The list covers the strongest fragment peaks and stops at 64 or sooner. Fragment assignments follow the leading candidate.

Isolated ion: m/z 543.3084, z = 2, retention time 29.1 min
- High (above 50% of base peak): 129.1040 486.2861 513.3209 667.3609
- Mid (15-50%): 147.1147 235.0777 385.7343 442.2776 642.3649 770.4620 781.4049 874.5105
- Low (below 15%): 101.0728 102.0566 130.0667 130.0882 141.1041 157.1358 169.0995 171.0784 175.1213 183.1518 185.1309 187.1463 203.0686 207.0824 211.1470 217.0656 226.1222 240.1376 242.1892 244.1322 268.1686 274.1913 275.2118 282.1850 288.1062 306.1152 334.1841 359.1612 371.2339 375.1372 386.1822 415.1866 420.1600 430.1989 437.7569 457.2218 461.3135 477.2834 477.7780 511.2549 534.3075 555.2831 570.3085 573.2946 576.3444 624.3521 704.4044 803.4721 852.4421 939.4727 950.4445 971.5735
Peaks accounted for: 175.1213 -> y1 +R | 513.3209 -> y4 +PIQ | 642.3649 -> y5 +E | 770.4620 -> y6 +K | 385.7343 -> y6^2 | 442.2776 -> y7^2 +I | 203.0686 -> b2 +SD | 573.2946 -> b5 +IKE | 624.3521 -> y5-H2O | 555.2831 -> b5-H2O | 534.3075 -> p-H2O^2 | 371.2339 -> int(IKE) | 101.0728 -> Imm-Q | 102.0566 -> Imm-E
Candidate sequences:
1. SDIKEPIQR	99%
Formula: C46H80N14O16
Matched intensity: 26%
Peptide ends: one end was not made by the enzyme
Residues the ladder does not order: S1-D2, P6-Q8

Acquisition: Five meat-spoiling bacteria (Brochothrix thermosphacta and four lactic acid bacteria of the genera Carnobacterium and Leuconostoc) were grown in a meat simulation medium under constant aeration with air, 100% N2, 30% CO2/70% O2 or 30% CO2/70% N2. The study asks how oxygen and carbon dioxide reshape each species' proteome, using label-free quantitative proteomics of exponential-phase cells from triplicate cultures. Conditions of this sample: material: bacterial cells; medium: meat simulation medium; time: exponential growth phase. Proteins were proteolysed with trypsin. MS2 spectra: HCD, acquired on Q Exactive HF-X.